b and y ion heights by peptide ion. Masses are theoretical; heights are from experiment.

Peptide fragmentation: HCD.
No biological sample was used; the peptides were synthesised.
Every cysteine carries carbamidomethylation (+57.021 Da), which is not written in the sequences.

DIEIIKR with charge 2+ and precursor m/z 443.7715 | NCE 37
175.119;472 <y1>
229.118;281 <b2>
265.195;26 <y4(2+)>
303.214;177 <y2>
329.716;37 <y5(2+)>
358.161;104 <b3>
386.258;14 <y6(2+)>
416.298;393 <y3>
471.245;6 <b4>
529.382;545 <y4>
584.329;3 <b5>
658.425;1000 <y5>
771.509;7 <y6>

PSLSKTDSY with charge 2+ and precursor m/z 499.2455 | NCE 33
182.081;411 <y1>
185.092;515 <b2>
269.113;189 <y2>
298.176;50 <b3>
365.193;67 <b7(2+)>
513.303;52 <b5>
613.283;202 <y5>
700.315;620 <y6>
729.378;76 <b7>
813.399;557 <y7>
816.410;108 <b8>
900.431;1000 <y8>

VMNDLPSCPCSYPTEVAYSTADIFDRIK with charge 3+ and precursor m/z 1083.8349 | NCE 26
147.113;16 <y1>
231.116;62 <b2>
345.159;18 <b3>
416.298;39 <y3>
460.186;185 <b4>
573.270;106 <b5>
664.846;28 <y11(2+)>
678.393;17 <y5>
700.364;21 <y12(2+)>
791.477;34 <y6>
906.504;27 <y7>
913.470;55 <y16(2+)>
917.386;26 <b8>
995.002;20 <y17(2+)>
1038.518;43 <y18(2+)>
1165.621;37 <y10>
1167.060;363 <y20(2+)>
1247.075;64 <y21(2+)>
1328.684;26 <y11>
1339.117;1000 <y23(2+)>
1395.659;51 <y24(2+)>
1399.722;50 <y12>
1453.173;19 <y25(2+)>
1498.790;21 <y13>
1510.194;20 <y26(2+)>
1825.933;65 <y16>

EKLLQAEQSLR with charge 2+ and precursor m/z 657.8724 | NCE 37
175.119;219 <y1>
258.145;229 <b2>
288.203;39 <y2>
371.229;500 <b3>
375.235;70 <y3>
484.313;67 <b4>
503.294;250 <y4>
593.351;41 <y10(2+)>
632.336;194 <y5>
703.373;704 <y6>
831.432;836 <y7>
944.516;1000 <y8>
1057.600;718 <y9>

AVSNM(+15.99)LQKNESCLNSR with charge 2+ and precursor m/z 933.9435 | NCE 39
171.113;436 <b2>
175.119;305 <y1>
376.194;417 <y3>
649.309;298 <y5>
736.341;610 <y6>
865.383;653 <y7>
979.426;987 <y8>
1107.521;1000 <y9>
1235.580;402 <y10>
1348.664;415 <y11>

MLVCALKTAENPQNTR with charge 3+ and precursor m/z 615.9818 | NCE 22
245.132;128 <b2>
308.164;78 <y5(2+)>
344.200;47 <b3>
365.186;36 <y6(2+)>
390.210;5 <y3>
459.251;6 <b8(2+)>
494.770;12 <b9(2+)>
504.231;14 <b4>
518.268;6 <y4>
559.291;19 <b10(2+)>
575.268;12 <b5>
579.797;24 <y10(2+)>
615.321;320 <y5>
616.312;1000 <b11(2+)>
636.339;29 <y11(2+)>
671.857;66 <y12(2+)>
688.352;20 <b6>
729.364;38 <y6>
751.873;239 <y13(2+)>
801.407;302 <y14(2+)>
857.949;38 <y15(2+)>
1030.491;8 <y9>
1117.574;18 <b10>
1231.617;16 <b11>

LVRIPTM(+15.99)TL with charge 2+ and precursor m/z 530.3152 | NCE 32
132.102;931 <y1>
213.160;135 <b2>
290.202;41 <b5(2+)>
340.726;78 <b6(2+)>
369.261;715 <b3>
380.185;69 <y3>
414.244;183 <b7(2+)>
464.768;223 <b8(2+)>
482.345;667 <b4>
578.285;182 <y5>
579.398;74 <b5>
680.445;842 <b6>
827.481;1000 <b7>
847.471;370 <y7>
928.528;355 <b8>
946.539;162 <y8>

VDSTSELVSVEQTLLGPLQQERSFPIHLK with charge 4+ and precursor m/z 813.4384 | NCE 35
147.113;99 <y1>
215.103;144 <b2>
260.197;99 <y2>
302.135;29 <b3>
397.256;166 <y3>
531.635;51 <y13(3+)>
607.393;95 <y5>
619.257;41 <b6>
627.851;38 <y10(2+)>
691.881;52 <y11(2+)>
732.341;160 <b7>
748.423;45 <y12(2+)>
796.949;334 <y13(2+)>
825.460;1000 <y14(2+)>
831.409;114 <b8>
882.002;665 <y15(2+)>
938.544;161 <y16(2+)>
989.068;131 <y17(2+)>
1053.097;62 <y18(2+)>
1117.618;43 <y19(2+)>
1210.668;51 <y21(2+)>
1382.754;40 <y11>

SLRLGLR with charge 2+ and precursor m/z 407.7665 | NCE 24
175.119;1000 <y1>
201.123;350 <b2>
288.203;79 <y2>
307.708;118 <y5(2+)>
345.224;318 <y3>
357.224;273 <b3>
364.250;47 <y6(2+)>
458.309;640 <y4>
470.309;63 <b4>
527.330;171 <b5>
640.414;951 <b6>

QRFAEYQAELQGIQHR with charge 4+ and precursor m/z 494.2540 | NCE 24
175.119;35 <y1>
285.167;34 <b2>
305.675;16 <y5(2+)>
312.178;41 <y2>
316.661;103 <b5(2+)>
351.193;22 <y9(3+)>
369.704;37 <y6(2+)>
393.879;18 <y10(3+)>
398.193;102 <b6(2+)>
426.246;200 <y7(2+)>
432.235;33 <b3>
440.236;109 <y3>
448.234;140 <y11(3+)>
462.222;105 <b7(2+)>
490.767;246 <y8(2+)>
497.741;46 <b8(2+)>
503.272;97 <b4>
526.286;1000 <y9(2+)>
562.262;32 <b9(2+)>
590.315;311 <y10(2+)>
610.342;189 <y5>
618.804;16 <b10(2+)>
632.315;469 <b5>
671.847;114 <y11(2+)>
736.368;27 <y12(2+)>
738.401;58 <y6>
795.378;141 <b6>
851.485;24 <y7>
923.437;26 <b7>

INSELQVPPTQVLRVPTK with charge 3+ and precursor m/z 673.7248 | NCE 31
147.113;36 <y1>
228.134;129 <b2>
315.166;32 <b3>
345.213;48 <y3>
444.209;46 <b4>
444.282;12 <y4>
521.324;12 <y9(2+)>
557.293;31 <b5>
569.851;66 <y10(2+)>
600.383;18 <y5>
618.377;1000 <y11(2+)>
667.911;82 <y12(2+)>
685.352;17 <b6>
713.467;34 <y6>
731.941;36 <y13(2+)>
784.420;22 <b7>
788.483;46 <y14(2+)>
812.535;21 <y7>
853.004;9 <y15(2+)>
896.520;41 <y16(2+)>
940.594;19 <y8>
953.541;28 <y17(2+)>
1041.641;27 <y9>
1138.694;92 <y10>
1235.747;303 <y11>
1334.815;19 <y12>